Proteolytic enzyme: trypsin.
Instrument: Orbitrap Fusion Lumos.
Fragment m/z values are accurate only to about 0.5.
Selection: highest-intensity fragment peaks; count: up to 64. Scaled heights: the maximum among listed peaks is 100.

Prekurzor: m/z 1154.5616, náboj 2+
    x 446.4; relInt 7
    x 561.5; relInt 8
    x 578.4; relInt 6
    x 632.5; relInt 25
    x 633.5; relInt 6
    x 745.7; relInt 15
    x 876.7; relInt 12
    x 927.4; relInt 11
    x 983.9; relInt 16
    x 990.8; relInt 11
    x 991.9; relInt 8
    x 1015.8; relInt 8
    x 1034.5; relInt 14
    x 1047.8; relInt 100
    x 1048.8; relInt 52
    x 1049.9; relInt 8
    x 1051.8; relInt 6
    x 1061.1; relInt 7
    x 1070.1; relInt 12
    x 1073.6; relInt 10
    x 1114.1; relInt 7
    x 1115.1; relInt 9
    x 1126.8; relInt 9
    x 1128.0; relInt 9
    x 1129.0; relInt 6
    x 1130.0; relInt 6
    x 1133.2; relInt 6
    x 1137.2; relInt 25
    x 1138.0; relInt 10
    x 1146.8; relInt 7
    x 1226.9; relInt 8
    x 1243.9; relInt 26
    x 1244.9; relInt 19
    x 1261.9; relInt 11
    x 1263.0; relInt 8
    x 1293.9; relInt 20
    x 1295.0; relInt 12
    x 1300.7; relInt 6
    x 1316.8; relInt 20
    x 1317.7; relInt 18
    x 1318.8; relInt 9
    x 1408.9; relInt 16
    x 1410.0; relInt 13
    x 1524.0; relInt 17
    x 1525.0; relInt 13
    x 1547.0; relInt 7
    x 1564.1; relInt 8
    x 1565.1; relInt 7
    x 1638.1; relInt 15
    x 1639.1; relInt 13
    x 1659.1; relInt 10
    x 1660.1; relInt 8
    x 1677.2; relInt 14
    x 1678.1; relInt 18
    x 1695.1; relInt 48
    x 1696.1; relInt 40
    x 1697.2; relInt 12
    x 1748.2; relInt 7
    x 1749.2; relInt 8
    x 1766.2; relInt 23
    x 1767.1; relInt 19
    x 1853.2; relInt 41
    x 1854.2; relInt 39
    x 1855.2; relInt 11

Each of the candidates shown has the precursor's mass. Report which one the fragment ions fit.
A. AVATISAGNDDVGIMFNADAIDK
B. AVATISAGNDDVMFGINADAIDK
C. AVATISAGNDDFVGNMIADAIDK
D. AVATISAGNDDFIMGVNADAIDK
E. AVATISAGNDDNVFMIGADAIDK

The answer is C. Matched b and y ions by option: 17 for A, 16 for B, 23 for C, 16 for D and 16 for E.

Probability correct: 99%
Annotation: y4 446.4, y5 561.5, y6 632.5, y6 isotope 633.5, y7 745.7, y8 876.7, y18^2 927.4, y19^2 983.9, y9 990.8, y9 isotope 991.9, b11 1015.8, y10 1047.8, y10 isotope 1048.8, y11 1146.8, b13-H2O 1243.9, b13 1261.9, b13 isotope 1263.0, y12 1293.9, y12 isotope 1295.0, y13 1408.9, y13 isotope 1410.0, y14 1524.0, y14 isotope 1525.0, b16-NH3 1547.0, b16 1564.1, b16 isotope 1565.1, y15 1638.1, y15 isotope 1639.1, b17-H2O 1659.1, b17 1677.2, y16 1695.1, y16 isotope 1696.1, b18 1748.2, b18 isotope 1749.2, y17 1766.2, y17 isotope 1767.1, y18 1853.2, y18 isotope 1854.2